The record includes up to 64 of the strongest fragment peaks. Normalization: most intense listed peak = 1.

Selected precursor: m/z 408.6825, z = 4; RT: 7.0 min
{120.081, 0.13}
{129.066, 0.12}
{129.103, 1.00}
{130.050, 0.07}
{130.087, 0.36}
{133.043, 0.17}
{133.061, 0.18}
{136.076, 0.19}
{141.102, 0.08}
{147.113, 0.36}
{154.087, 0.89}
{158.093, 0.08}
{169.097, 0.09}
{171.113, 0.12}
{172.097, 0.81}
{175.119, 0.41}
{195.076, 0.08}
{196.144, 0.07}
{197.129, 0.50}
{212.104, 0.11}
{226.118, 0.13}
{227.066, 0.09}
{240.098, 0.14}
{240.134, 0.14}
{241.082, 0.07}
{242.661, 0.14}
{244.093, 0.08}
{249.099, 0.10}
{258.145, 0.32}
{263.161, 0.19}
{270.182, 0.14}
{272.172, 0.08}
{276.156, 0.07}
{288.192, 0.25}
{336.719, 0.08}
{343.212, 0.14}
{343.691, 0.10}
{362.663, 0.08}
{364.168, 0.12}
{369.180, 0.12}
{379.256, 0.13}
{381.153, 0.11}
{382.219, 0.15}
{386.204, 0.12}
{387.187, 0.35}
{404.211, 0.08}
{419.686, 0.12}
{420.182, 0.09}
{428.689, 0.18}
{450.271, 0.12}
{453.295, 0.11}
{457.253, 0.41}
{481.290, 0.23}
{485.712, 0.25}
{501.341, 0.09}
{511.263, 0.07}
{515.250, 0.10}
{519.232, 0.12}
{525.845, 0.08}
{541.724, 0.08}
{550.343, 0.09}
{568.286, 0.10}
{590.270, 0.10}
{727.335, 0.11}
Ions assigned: 147.113 [y1]; 276.156 [y2]; 404.211 [y3]; 244.093 [b2]; 381.153 [b3]; 428.689 [b7(2+)]; 485.712 [b8(2+)]; 129.103 [y1-H2O]; 130.087 [y1-NH3]; 258.145 [y2-H2O]; 386.204 [y3-H2O]; 387.187 [y3-NH3]; 515.250 [y4-H2O]; 227.066 [b2-NH3]; 362.663 [b6-NH3(2+)]; 419.686 [b7-H2O(2+)]; 541.724 [b9-NH3(2+)]; 120.081 [Imm-F]
Best match: DQHFRGDNEEQEK
P(correct): 99%
Could also be: none in contention
PTMs: none
Chemical formula: C66H98N22O27
Theoretical neutral mass: 1630.6972 Da
Error: +2.3 ppm
Share of listed intensity explained: 33%
Protein match: Nuclear cap-binding protein subunit 2 (NCBP2, P52298)
Taxon: Homo sapiens

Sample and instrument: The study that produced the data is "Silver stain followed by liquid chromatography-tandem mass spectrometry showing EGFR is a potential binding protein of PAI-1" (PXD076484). Organism: Homo sapiens. Experimental condition: strain: Panc-1; material: pancreatic ductal adenocarcinoma cells; treatment: pull-down with bait Flag-PAI-1; extract: anti-Flag immunoprecipitate. The proteins had been digested by trypsin. Measured on Q Exactive Plus (HCD).